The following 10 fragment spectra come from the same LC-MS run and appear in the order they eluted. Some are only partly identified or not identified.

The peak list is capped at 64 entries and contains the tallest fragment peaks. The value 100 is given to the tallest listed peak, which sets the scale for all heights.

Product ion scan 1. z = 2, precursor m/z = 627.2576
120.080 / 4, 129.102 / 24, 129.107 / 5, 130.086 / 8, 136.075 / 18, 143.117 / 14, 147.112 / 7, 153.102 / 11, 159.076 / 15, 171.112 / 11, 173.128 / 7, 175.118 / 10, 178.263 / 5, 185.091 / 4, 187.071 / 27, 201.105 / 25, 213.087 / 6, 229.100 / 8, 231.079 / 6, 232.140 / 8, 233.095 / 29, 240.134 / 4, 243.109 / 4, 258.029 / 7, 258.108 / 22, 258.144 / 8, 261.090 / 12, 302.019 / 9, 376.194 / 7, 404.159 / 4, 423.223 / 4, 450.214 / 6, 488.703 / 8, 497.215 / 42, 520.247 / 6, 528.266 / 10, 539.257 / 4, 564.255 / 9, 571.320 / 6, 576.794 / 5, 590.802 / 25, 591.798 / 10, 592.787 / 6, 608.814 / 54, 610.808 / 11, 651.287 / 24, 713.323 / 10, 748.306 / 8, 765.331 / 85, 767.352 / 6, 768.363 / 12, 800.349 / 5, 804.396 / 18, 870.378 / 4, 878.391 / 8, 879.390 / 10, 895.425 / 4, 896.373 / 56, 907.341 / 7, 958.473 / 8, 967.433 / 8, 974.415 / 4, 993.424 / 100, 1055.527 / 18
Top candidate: MEPMNSNSMGR [almost certain]
Share of listed intensity explained: 46%
Fragment annotation:
  993.424 y9
  765.331 y7
  896.373 y8
  497.215 y9(2+)
  233.095 a2
  201.105 int. PM-CO
  651.287 y6
  261.090 b2
  175.118 y1
  564.255 y5
  748.306 y7-NH3
  229.100 int. PM
  232.140 y2
  488.703 y9-NH3(2+)
  450.214 y4

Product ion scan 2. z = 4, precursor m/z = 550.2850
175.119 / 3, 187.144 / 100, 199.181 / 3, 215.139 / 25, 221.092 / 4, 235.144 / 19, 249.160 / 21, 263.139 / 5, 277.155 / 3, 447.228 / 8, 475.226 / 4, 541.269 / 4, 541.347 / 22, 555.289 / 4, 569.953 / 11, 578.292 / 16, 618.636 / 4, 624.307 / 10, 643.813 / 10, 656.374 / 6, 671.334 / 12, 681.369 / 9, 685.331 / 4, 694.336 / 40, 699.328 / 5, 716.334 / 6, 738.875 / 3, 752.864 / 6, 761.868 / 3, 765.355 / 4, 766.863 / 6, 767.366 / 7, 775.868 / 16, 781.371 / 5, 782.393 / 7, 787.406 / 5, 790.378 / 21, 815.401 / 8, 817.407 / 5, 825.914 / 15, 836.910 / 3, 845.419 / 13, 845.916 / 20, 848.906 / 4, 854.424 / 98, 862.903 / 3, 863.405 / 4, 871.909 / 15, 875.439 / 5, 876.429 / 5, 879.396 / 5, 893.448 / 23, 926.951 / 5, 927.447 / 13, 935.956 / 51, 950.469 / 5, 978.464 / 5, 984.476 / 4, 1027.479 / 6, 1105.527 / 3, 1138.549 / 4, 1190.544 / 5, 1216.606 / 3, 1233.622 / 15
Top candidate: none found

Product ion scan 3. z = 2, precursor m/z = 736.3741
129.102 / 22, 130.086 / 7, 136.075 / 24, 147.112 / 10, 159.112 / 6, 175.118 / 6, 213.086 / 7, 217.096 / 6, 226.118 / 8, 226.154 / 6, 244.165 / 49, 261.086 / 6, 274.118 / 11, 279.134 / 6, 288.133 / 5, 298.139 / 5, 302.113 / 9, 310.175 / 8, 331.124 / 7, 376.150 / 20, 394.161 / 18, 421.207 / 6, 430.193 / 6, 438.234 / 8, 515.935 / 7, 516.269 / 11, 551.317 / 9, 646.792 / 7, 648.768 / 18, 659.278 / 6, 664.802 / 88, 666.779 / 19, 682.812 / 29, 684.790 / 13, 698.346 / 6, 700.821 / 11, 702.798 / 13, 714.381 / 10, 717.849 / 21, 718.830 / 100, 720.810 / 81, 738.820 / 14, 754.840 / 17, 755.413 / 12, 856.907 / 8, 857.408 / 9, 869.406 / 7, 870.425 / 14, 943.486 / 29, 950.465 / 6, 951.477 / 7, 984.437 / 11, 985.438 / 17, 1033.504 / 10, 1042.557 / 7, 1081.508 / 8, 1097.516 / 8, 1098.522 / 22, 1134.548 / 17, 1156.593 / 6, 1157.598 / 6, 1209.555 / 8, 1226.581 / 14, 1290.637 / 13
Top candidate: VSENVTQYLQYK [highly likely]
Share of listed intensity explained: 17%
Fragment annotation:
  943.486 y7
  136.075 immonium Y
  129.102 y1-H2O
  147.112 y1
  714.381 y5
  551.317 y4
  310.175 y2
  438.234 y3
  130.086 y1-NH3
  1042.557 y8
  159.112 a2
  1157.598 y9 isotope
  421.207 y3-NH3
  1156.593 y9
  430.193 b4
  298.139 b3-H2O

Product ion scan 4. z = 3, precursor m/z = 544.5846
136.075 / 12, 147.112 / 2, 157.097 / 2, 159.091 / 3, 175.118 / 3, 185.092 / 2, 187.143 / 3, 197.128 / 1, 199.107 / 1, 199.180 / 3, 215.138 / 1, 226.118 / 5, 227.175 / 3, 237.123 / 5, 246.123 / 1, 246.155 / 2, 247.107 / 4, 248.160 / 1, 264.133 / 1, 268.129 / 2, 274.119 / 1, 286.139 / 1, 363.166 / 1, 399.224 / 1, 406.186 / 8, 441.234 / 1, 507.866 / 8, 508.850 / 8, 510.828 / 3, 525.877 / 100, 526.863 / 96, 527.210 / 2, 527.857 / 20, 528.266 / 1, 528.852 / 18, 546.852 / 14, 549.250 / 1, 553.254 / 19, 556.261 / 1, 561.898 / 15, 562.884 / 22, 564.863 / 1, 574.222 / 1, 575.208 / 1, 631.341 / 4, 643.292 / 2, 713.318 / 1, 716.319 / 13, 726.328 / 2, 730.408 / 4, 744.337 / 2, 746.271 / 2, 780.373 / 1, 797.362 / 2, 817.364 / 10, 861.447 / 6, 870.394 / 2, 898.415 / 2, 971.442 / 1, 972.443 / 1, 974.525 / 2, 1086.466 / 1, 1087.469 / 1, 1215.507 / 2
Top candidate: SLPTEDTATYFC(cam)AR [almost certain]
Share of listed intensity explained: 19%
Fragment annotation:
  553.254 y4
  716.319 y5
  136.075 immonium Y
  817.364 y6
  406.186 y3
  175.118 y1
  1215.507 y10-H2O
  870.394 y7-H2O
  797.362 b8-H2O
  643.292 b6
  726.328 b7-H2O
  898.415 b9-H2O
  744.337 b7
  246.155 y2
  972.443 y8-H2O isotope
  971.442 y8-H2O
  1087.469 y9-H2O isotope
  528.266 b5
  1086.466 y9-H2O
  399.224 b4

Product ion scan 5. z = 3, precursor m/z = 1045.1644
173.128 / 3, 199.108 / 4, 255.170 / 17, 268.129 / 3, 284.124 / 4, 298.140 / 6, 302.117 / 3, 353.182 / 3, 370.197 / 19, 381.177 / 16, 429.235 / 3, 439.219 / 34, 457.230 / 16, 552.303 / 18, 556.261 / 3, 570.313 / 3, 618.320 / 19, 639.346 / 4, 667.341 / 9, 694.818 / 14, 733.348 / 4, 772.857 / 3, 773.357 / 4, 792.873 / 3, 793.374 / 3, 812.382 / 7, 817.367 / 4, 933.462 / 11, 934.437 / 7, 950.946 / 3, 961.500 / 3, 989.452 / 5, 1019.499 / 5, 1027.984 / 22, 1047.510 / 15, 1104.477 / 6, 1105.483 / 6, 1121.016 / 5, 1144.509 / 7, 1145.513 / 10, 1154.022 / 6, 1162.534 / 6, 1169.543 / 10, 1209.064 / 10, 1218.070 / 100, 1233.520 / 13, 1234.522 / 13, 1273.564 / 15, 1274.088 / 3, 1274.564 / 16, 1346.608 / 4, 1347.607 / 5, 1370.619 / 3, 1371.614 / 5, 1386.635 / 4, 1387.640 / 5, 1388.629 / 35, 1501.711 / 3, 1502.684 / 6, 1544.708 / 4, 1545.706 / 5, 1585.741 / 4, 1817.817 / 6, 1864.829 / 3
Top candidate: (fo)-LLDSLEPPGEPGPSTNIPENDTVDGREEK [highly likely]
Share of listed intensity explained: 69%
Fragment annotation:
  1218.070 y23(2+)
  1388.629 y12
  439.219 b4-H2O
  1027.984 y19(2+)
  370.197 b3
  618.320 y5
  552.303 b5-H2O
  255.170 b2
  381.177 int. EPPG
  457.230 b4
  1274.564 y11-H2O isotope
  1273.564 y11-H2O
  694.818 y12(2+)
  933.462 y8
  1145.513 y10-NH3
  1169.543 y22(2+)
  1209.064 y23-H2O(2+)
  1162.534 y10
  1121.016 y21(2+)
  1371.614 y12-H2O isotope
  284.124 int. PGE
  733.348 y6
  1274.088 y24-NH3(2+)
  570.313 b5
  1501.711 y13
  1370.619 y12-H2O
  429.235 a4
  950.946 y17(2+)

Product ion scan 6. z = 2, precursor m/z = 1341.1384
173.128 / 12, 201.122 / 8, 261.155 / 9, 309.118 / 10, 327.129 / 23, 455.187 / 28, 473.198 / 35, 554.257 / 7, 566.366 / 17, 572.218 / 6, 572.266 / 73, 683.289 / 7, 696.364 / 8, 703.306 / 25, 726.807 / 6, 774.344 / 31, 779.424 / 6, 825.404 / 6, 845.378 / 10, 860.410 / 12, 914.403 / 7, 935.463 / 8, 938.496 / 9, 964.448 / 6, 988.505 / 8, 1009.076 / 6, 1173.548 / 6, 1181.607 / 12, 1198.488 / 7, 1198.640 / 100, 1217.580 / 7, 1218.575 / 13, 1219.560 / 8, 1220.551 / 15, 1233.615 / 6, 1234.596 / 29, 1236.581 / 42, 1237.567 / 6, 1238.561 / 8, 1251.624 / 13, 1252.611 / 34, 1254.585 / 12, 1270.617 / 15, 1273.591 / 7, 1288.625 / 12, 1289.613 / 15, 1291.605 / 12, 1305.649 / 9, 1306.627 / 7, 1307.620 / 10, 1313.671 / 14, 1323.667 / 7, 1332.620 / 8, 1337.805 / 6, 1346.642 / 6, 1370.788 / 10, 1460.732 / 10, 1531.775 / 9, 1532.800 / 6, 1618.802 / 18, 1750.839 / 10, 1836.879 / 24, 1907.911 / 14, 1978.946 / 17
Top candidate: (fo)-QSTQVMAASMSAFDPLKNQDEINK [highly likely]
Share of listed intensity explained: 54%
Fragment annotation:
  1198.640 y10
  572.266 b5
  473.198 b4
  774.344 b7
  455.187 b4-H2O
  703.306 b6
  1836.879 y16
  327.129 b3-H2O
  1618.802 y14
  1978.946 y18
  1907.911 y17
  1313.671 y11
  860.410 y7
  1254.585 y23-NH3(2+)
  1181.607 y10-NH3
  845.378 b8
  1460.732 y12
  261.155 y2
  1531.775 y13
  988.505 y8
  1332.620 prec-NH3(2+)
  696.364 int. PLKNQD
  914.403 b9-H2O
  554.257 b5-H2O

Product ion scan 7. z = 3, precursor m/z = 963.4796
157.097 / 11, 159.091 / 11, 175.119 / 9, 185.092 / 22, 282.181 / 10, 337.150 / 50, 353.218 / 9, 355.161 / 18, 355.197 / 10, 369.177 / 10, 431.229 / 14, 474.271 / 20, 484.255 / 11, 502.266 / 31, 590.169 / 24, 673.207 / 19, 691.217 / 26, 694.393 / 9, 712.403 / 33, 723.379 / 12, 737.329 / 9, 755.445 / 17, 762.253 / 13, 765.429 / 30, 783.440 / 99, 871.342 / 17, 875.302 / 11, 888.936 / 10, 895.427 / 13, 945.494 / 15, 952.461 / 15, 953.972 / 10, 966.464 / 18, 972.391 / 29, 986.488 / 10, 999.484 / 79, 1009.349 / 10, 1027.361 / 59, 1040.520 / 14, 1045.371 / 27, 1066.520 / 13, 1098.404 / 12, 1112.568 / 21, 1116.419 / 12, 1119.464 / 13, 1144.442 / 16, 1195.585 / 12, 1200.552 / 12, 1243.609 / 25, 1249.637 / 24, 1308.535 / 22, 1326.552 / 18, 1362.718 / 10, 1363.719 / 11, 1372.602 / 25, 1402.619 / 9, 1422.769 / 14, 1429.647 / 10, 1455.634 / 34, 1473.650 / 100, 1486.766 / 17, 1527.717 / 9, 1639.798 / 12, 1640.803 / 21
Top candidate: FNK(me)EQQNAFYEILHLPNLNEEQR [less likely]; alternatively FNKE(me)QQNAFYEILHLPNLNEEQR [less likely]; alternatively FNKEQQNAFYE(me)ILHLPNLNEEQR [less likely]
The fragments leave the site open.
Fragment annotation under the best match:
  999.484 y8
  1249.637 y10
  1640.803 b13 isotope
  1112.568 y9
  945.494 b15(2+)
  1639.798 b13
  1363.719 y11 isotope
  1362.718 y11
  888.936 b14(2+)
  175.119 y1

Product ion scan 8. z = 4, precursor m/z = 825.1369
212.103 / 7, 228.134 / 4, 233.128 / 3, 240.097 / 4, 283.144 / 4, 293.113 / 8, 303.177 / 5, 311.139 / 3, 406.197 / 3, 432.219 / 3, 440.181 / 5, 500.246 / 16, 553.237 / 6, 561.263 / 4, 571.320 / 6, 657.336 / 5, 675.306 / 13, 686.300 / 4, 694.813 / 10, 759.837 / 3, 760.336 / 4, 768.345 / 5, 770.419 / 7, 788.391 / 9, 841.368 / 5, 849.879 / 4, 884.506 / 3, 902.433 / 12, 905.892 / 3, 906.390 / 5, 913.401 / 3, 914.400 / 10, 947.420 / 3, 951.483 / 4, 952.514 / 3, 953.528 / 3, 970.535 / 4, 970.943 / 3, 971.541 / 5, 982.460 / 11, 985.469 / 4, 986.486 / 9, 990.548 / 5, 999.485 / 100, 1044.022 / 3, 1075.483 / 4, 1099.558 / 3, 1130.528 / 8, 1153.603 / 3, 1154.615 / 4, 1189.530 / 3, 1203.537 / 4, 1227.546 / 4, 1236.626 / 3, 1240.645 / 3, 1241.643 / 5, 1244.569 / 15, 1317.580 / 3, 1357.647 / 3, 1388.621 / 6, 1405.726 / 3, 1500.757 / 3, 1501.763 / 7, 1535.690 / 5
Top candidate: ADNNFNK(me)EQQNAFYEILNMPNLNEEQR [about even]; alternatively ADNNFNKE(me)QQNAFYEILNMPNLNEEQR [less likely]; alternatively AD(me)NNFNKEQQNAFYEILNMPNLNEEQR [less likely]
The fragments leave the site open.
Fragment annotation under the best match:
  999.485 y8
  500.246 y8(2+)
  1244.569 y10
  675.306 y5
  902.433 y7
  982.460 y8-NH3
  914.400 b15(2+)
  694.813 b12(2+)
  788.391 y6
  293.113 int. YE
  1130.528 y9
  212.103 int. PN
  1388.621 b12
  440.181 int. FYE
  768.345 b13(2+)
  906.390 b15-NH3(2+) isotope
  303.177 y2
  1535.690 b13
  841.368 b14-NH3(2+)
  686.300 b12-NH3(2+)
  1203.537 b10
  561.263 y4
  849.879 b14(2+)
  1075.483 b9
  283.144 int. FY-CO
  228.134 int. LN
  1227.546 y10-NH3
  760.336 b13-NH3(2+) isotope
  432.219 y3
  311.139 int. FY
  759.837 b13-NH3(2+)
  1317.580 b11
  947.420 b8
  1357.647 y11
  905.892 b15-NH3(2+)
  406.197 int. YEI
  970.943 b16(2+)

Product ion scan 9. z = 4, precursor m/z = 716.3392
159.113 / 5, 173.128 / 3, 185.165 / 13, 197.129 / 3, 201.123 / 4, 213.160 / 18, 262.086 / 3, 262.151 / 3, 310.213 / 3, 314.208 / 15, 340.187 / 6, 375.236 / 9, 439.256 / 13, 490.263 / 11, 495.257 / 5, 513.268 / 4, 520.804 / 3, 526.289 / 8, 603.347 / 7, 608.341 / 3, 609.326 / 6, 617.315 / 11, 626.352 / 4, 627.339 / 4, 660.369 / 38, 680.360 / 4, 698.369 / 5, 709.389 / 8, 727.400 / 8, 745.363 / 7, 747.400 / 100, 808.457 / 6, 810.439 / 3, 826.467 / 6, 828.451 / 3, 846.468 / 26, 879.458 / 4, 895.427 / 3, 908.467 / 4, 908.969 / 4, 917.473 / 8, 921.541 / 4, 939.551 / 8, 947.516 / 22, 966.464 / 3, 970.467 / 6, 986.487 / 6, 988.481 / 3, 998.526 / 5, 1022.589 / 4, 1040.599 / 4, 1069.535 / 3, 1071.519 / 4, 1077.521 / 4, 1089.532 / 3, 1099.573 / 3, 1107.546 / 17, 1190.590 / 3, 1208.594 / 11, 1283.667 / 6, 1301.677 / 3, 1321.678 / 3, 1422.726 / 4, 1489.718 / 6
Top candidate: not identified

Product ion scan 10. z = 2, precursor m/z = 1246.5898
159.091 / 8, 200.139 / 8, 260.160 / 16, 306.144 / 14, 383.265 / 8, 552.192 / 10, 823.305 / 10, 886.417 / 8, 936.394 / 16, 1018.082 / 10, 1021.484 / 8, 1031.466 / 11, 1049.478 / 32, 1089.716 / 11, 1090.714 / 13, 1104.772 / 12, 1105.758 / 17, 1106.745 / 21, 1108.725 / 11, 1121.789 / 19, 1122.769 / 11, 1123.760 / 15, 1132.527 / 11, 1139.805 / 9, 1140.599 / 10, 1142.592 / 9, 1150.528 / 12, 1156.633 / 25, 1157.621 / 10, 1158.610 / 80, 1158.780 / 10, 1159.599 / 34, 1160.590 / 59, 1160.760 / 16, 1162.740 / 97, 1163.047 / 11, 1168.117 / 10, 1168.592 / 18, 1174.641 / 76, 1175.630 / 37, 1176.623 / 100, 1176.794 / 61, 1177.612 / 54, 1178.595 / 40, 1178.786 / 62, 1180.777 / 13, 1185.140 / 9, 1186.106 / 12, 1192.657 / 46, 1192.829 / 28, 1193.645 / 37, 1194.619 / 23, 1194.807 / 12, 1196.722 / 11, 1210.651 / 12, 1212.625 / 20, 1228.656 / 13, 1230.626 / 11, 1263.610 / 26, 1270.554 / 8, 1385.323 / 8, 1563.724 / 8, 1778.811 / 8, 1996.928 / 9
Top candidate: YKDEDGDLITIFDSSDLSFAIQ [highly likely]
Share of listed intensity explained: 9%
Fragment annotation:
  1049.478 b9
  1263.610 b11
  260.160 y2
  936.394 b8
  1150.528 b10
  1031.466 b9-H2O
  823.305 b7
  1021.484 a9

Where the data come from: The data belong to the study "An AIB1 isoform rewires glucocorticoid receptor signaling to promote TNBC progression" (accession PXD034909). Material from Homo sapiens was analysed. The study examines alternative splicing of the NCOA3/AIB1 coactivator and identifies a murine isoform lacking exon 5 (AIB1∆5). The isoform was expressed in HEK-293T cells, immunoprecipitated with an AIB1 antibody and analysed by mass spectrometry to map its N-terminal start site. Recorded for this sample: strain: HEK-293T; material: cells; genotype: transient overexpression of murine AIB1 exon 5 skipped isoform (AIB1∆5); time: 24 h after transfection; treatment: pull-down with anti-AIB1 antibody; extract: AIB1 immunoprecipitate. Cleaved with trypsin. Which instrument and fragmentation? Orbitrap Fusion Lumos and HCD.